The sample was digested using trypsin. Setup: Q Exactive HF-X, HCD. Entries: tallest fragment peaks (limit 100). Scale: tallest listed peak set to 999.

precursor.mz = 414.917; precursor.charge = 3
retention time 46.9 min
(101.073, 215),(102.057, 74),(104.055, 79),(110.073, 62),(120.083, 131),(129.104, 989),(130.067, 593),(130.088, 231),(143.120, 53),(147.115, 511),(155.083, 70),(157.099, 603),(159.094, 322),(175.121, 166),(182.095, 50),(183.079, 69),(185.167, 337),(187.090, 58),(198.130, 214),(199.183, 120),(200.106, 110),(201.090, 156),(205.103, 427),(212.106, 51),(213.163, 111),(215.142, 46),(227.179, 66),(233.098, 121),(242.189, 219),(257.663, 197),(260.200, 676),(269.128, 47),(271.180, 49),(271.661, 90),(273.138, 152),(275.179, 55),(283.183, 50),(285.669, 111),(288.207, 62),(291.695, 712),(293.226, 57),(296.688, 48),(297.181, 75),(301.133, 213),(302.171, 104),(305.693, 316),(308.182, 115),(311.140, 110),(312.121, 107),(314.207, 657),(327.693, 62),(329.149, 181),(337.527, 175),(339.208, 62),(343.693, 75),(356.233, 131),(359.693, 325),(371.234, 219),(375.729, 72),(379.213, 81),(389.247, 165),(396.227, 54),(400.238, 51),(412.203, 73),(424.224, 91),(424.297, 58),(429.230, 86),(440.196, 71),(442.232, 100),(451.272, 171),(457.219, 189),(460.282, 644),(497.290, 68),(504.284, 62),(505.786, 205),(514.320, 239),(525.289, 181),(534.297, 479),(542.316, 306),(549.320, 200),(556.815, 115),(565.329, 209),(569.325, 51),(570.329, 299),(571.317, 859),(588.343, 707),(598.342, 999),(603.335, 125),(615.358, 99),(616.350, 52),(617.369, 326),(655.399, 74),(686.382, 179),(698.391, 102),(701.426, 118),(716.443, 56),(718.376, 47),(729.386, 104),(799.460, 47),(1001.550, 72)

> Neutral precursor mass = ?
1241.729 Da = 3 × (m/z − 1.00728).

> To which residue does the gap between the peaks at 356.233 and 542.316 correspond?
The two peaks differ by 186.083; this matches tryptophan (W), residue mass 186.079.

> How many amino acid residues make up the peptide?
Peptide length = 10 residues.

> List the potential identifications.
LKNWLQAELK (confident)

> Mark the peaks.
| m/z | ion |
|---|---|
| 101.07 | immonium Q |
| 102.06 | immonium E |
| 129.10 | y1-H2O |
| 130.09 | y1-NH3 |
| 147.12 | y1 |
| 159.09 | immonium W |
| 242.19 | b2 |
| 260.20 | y2 |
| 271.66 | b4^2 |
| 285.67 | y5-H2O^2 |
| 311.14 | QAE-H2O internal |
| 329.15 | QAE internal |
| 339.21 | b3-NH3 |
| 356.23 | b3 |
| 371.23 | y3-H2O |
| 389.25 | y3 |
| 429.23 | KNW internal |
| 442.23 | LQAE internal |
| 460.28 | y4 |
| 514.32 | a4 |
| 525.29 | b4-NH3 |
| 542.32 | b4 |
| 556.82 | y9-NH3^2 |
| 565.33 | y9^2 |
| 570.33 | y5-H2O |
| 571.32 | y5-NH3 |
| 588.34 | y5 |
| 655.40 | b5 |
| 701.43 | y6 |
| 1001.55 | y8 |

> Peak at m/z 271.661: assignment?
For m/z 271.661, the assignment is b4^2: the first 4 residues (LKNW), charge 2+.

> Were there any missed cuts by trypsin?
Yes: after K2 (1 in all).

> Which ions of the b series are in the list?
b2, b3, b4 and b5.

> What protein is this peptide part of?
Ribosome biogenesis GTPase YqeH (yqeH, A0AB35FXV2, Leuconostoc gelidum), residues 137 to 146.